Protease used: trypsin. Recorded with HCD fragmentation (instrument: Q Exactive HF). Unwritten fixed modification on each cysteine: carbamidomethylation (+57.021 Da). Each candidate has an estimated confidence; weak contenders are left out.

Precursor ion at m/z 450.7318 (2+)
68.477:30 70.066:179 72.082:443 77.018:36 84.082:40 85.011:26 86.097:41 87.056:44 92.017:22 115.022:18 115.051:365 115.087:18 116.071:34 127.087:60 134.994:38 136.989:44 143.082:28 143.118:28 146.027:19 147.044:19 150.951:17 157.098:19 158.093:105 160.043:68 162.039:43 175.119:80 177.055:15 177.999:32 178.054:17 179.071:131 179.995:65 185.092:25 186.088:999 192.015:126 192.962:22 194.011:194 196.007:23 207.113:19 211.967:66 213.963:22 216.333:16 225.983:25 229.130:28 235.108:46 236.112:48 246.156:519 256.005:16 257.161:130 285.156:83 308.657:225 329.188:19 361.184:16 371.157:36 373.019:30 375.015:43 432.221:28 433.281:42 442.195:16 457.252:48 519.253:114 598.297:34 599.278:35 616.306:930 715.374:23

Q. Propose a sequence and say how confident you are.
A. [Carbamyl]-AAVPSADAR
ID confidence: probable, 85%
Could also be: other (outside chance, 15%)

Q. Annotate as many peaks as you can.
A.
175.119,y1
246.156,y2
361.184,y3
432.221,y4
519.253,y5
616.306,y6
308.657,y6 2+
715.374,y7
115.051,b1
186.088,b2
285.156,b3
229.130,y2-NH3
598.297,y6-H2O
599.278,y6-NH3
87.056,a1
158.093,a2
257.161,a3
157.098,internal PS-CO
185.092,internal PS
371.157,internal PSAD
442.195,internal PSADA
70.066,immonium P
72.082,immonium V

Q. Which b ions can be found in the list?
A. b1, b2 and b3.

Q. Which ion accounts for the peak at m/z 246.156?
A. It is y2 at m/z 246.156: the last 2 residues (AR), charge 1+.